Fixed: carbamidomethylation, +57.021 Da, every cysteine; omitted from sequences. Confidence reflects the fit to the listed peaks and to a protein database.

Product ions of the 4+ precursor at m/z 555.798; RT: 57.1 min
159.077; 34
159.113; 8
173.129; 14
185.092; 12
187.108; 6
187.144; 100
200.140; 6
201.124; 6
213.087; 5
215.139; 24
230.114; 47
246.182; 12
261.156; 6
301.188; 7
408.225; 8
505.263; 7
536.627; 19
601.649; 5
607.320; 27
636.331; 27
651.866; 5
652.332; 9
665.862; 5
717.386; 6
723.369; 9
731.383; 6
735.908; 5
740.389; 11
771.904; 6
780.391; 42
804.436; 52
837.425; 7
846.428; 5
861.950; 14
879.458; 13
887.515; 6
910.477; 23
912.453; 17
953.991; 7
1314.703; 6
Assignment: TIVSPDHRPQMATVRPGVMK
Chance of being right: 0.90
Monoisotopic mass: 2219.1667 Da
Matched intensity: 57%
Cleavages seen: 8 of 19
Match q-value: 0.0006
Source protein: Electron transfer flavoprotein FAD-binding domain protein (etfA, D5RDU7)
Neutral mass: 2219.163 Da
Peptide ends: one end was not made by the enzyme
Stretches of unproven order: T1-I2, P9-A12, T13-K20
Peak annotations:
m/z 887.515: y8
m/z 1314.703: y12
m/z 735.908: y13^2+
m/z 804.436: y14^2+
m/z 536.627: y14^3+
m/z 861.950: y15^2+
m/z 910.477: y16^2+
m/z 607.320: y16^3+
m/z 953.991: y17^2+
m/z 636.331: y17^3+
m/z 215.139: b2
m/z 187.144: a2
m/z 159.113: VS-28 internal
m/z 173.129: TV-28 internal
m/z 185.092: SP internal
m/z 187.108: VS internal
m/z 201.124: TV internal
m/z 213.087: PD internal

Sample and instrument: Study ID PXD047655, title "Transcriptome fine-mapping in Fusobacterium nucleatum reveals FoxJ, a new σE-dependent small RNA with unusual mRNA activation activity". Sampled organism(s): Fusobacterium nucleatum subsp. nucleatum ATCC 23726. Conditions of this sample: strain: ATCC 23726; material: cells; genome: NZ_CP028109.1. For digestion, trypsin was used. Spectra from Orbitrap Fusion, fragmentation method HCD.